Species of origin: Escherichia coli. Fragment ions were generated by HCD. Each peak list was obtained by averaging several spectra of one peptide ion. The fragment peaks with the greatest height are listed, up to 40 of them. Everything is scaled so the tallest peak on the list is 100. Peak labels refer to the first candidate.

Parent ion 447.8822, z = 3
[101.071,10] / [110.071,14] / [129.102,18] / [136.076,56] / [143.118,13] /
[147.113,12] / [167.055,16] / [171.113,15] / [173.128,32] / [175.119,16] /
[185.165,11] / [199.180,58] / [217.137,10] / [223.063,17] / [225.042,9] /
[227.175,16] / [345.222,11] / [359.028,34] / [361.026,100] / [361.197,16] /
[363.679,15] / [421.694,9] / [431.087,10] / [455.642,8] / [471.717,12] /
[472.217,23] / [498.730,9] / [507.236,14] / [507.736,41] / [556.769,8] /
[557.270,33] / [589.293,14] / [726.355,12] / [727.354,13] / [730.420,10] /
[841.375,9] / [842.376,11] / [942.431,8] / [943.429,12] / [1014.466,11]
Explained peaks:
m/z 147.113: y1 +K
m/z 129.102: y1-H2O
m/z 136.076: imm. Y
Proposed sequence: E[-18.0106]N[+0.9840]GTYNEIYKK, low, 50%; or YLGSFDAQSPEK, very low, 15%; or E[-18.0106]NGTYN[+0.9840]EIYKK, very low, 5%